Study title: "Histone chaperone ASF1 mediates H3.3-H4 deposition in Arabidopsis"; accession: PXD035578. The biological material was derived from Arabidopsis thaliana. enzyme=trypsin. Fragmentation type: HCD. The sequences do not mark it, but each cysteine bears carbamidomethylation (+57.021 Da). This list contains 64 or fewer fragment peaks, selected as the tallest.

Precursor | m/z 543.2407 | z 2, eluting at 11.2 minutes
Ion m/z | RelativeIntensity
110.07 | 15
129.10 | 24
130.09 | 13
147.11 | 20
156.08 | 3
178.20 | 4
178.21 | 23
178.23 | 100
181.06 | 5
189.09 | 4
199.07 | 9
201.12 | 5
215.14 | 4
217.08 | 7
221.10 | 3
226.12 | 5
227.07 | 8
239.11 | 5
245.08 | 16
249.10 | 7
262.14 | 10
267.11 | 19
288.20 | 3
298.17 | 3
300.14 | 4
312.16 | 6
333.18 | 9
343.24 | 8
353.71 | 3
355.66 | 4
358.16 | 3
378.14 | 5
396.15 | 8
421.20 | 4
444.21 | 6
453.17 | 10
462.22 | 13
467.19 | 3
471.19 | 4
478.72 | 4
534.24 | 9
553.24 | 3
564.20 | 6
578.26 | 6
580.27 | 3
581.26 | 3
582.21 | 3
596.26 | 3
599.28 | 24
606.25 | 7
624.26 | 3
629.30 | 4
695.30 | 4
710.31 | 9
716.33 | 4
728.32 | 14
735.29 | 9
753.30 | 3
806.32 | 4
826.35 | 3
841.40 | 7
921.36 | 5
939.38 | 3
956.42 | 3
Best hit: EDIQ[+0.9840]HEADK, 0.99
Error: -0.4 ppm
Bond coverage: 8 of 8
Explained peaks: y1 147.11, y2 262.14, y3 333.18, y4 462.22, y5 599.28, y5++ 300.14, y6 728.32, y7 841.40, y7++ 421.20, y8 956.42, y8++ 478.72, b2 245.08, b3 358.16, b5 624.26, b6 753.30, b8 939.38, y1-H2O 129.10, y1-NH3 130.09, y4-H2O 444.21, y5-H2O 581.26, y6-H2O 710.31, y6-H2O++ 355.66, b2-H2O 227.07, b5-H2O 606.25, b6-H2O 735.29, b7-H2O 806.32, b8-H2O 921.36, a2 217.08, a5 596.26, precursor-H2O++ 534.24, int. Q[+0.9840]H-CO 239.11, int. Q[+0.9840]H 267.11, int. Q[+0.9840]HE-H2O 378.14, int. Q[+0.9840]HE 396.15, int. HEAD 453.17, int. Q[+0.9840]HEA 467.19, imm. H 110.07